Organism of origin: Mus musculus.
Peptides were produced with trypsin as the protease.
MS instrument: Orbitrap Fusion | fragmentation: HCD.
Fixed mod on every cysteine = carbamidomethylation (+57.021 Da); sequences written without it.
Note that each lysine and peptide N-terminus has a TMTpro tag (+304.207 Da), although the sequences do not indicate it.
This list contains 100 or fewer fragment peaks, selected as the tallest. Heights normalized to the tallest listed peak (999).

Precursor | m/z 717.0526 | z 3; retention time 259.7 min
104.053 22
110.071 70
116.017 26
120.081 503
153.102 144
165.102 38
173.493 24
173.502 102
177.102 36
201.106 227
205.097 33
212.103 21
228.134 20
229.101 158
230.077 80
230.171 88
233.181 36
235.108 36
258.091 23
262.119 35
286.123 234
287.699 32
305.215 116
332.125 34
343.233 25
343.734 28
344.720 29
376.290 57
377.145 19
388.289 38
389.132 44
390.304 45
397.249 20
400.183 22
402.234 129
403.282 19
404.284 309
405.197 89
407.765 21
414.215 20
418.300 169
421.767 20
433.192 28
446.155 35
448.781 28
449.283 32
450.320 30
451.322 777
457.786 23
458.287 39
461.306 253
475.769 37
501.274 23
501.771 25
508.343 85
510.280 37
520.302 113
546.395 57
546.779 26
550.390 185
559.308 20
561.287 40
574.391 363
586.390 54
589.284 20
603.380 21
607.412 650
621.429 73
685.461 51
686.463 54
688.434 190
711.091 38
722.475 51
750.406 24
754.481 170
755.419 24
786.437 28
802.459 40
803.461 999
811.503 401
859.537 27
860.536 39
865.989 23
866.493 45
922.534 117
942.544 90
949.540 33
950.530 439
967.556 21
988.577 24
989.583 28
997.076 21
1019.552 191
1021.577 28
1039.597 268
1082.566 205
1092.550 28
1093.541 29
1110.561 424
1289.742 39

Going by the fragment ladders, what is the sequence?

The 3+ precursor ion, m/z 717.0526, has neutral mass 2148.136 Da.

y fragments, read from the C-terminus, starting with one water and one proton (19.018):
y1 451.322: +432.304 = K(+304.21)
y2 550.390: +99.068 = V
y3 607.412: +57.022 = G
y4 754.481: +147.069 = F
y5 811.503: +57.022 = G
y6 942.544: +131.041 = M
y7 1039.597: +97.053 = P
Final y -> MH+: 1109.55 = residues not identified by this step

b series read N-terminus first; origin at a proton (1.007):
b1 404.284: +403.277 = V with the terminal +304.21
b2 461.306: +57.022 = G
b3 574.391: +113.085 = L/I
b4 688.434: +114.043 = N
b5 803.461: +115.027 = D
b6 950.530: +147.069 = F
b7 1110.561: +160.031 = C(+57.02)

VGINDFCPMGFGVK, calculated mass 2148.136 Da, is the peptide that was matched. The ladders do not distinguish L from I.

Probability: 0.99
Peak annotations:
- y1, 451.322
- y2, 550.390
- y3, 607.412
- y4, 754.481
- y5, 811.503
- y6, 942.544
- y7, 1039.597
- y7²⁺, 520.302
- b1, 404.284
- b2, 461.306
- b3, 574.391
- b4, 688.434
- b5, 803.461
- b6, 950.530
- b7, 1110.561
- b5-NH3, 786.437
- b7-H2O, 1092.550
- b7-NH3, 1093.541
- a1, 376.290
- a3, 546.395
- a6, 922.534
- a7, 1082.566
- GF-CO internal, 177.102
- PM-CO internal, 201.106
- GF internal, 205.097
- IN internal, 228.134
- PM internal, 229.101
- ND internal, 230.077
- CP internal, 258.091
- GFG internal, 262.119
- PMG internal, 286.123
- NDF internal, 377.145
- CPM internal, 389.132
- GIND internal, 400.183
- PMGF internal, 433.192
- CPMG internal, 446.155
- PMGFGV internal, 589.284
- imm M, 104.053
- imm F, 120.081
- cleaved tag, 305.215